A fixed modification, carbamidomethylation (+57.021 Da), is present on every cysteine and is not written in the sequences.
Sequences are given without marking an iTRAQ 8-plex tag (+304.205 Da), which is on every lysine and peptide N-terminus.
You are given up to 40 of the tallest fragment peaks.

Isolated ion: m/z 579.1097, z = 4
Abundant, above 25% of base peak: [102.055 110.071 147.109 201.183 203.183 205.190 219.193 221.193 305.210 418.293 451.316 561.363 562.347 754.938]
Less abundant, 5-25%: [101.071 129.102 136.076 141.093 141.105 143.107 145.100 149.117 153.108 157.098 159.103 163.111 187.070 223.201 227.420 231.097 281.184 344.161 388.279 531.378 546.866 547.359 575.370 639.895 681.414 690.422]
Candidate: LIEKGETELIQK
Est. probability: 99%
Modifications: only the fixed ones | Theoretical neutral mass: 2312.4083 Da | Protein match: Leucine-rich PPR motif-containing protein, mitochondrial (LRPPRC, A0A452FEX5) | Position in protein: 863-874 | Protein's organism: Capra hircus | Residues whose order the peaks leave open: E3-K4, L9-Q11
Fragment assignments: 451.316 -> y1+ +K | 418.293 -> b1+ +L | 531.378 -> b2+ +I | 546.866 -> b4++ +EK | 575.370 -> b5++ +G | 639.895 -> b6++ +E | 690.422 -> b7++ +T | 754.938 -> b8++ +E | 561.363 -> y2-H2O+ | 562.347 -> y2-NH3+ | 681.414 -> b7-H2O++ | 101.071 -> imm. Q | 102.055 -> imm. E | 305.210 -> whole tag

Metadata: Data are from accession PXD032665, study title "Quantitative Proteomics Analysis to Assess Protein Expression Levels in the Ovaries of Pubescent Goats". Biological source: Capra hircus. Recorded for this sample: strain: Anhui white goat; material: ovary; itraq mix: prepubertal and pubertal ovaries. enzyme=trypsin. Measurements were performed with Q Exactive HF as the instrument.